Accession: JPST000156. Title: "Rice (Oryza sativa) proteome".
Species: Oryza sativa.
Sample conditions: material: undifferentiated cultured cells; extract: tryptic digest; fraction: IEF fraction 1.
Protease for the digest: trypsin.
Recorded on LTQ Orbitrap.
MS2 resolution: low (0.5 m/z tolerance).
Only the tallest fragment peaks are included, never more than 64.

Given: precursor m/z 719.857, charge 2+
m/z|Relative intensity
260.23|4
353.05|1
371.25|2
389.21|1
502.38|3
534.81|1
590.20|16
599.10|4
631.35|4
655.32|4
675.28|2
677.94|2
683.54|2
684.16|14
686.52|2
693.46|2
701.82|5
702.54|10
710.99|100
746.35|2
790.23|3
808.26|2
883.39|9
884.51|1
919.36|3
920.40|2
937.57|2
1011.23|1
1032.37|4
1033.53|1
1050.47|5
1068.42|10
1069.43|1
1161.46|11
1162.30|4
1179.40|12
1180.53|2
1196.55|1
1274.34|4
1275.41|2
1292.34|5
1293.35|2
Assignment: EIQGQHDEIELK - 0.99
Calculated monoisotopic mass: 1437.7100 Da; Bond coverage: 9 of 11; Protein match: Nucleosome assembly protein 1;1 (NAP1;1, Q5VND6)
Peak assignments: parent-H2O^2 (710.99), b10^2 or y10-H2O^2 (590.20), b10 (1179.40), b10-H2O (1161.46), y9 (1068.42), y7 (883.39), y5 (631.35), y10^2 (599.10), b9-H2O (1032.37), y11^2 (655.32), b10-H2O iso1 (1162.30), y2 (260.23), b8-H2O (919.36), b7-H2O (790.23), y4 (502.38), y6 (746.35), b10 iso1 (1180.53), b7 (808.26), b6-H2O (675.28), y3 (389.21), y9 iso1 (1069.43), y7 iso1 (884.51)